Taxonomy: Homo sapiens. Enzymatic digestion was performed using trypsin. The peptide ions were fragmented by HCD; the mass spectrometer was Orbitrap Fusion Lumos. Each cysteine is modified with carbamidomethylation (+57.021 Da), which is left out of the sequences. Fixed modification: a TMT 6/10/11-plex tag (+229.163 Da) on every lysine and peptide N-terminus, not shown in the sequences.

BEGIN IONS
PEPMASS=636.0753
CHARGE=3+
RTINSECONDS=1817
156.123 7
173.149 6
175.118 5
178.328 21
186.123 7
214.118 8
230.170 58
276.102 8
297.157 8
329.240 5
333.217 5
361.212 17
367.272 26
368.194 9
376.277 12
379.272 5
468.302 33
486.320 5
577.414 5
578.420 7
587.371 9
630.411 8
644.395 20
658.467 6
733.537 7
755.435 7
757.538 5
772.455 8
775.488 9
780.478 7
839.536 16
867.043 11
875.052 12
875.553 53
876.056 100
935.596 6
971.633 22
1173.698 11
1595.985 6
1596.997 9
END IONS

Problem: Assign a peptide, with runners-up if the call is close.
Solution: KAVVDSDKK
How sure: 0.99

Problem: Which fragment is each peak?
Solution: whole tag = 230.170, y2^2+ = 367.272, y1 = 376.277, b3^2+ = 379.272, y4^2+ = 468.302, b5^2+ = 486.320, b2 = 658.467, y2 = 733.537, b3 = 757.538, y4 = 935.596, b5 = 971.633, b7 = 1173.698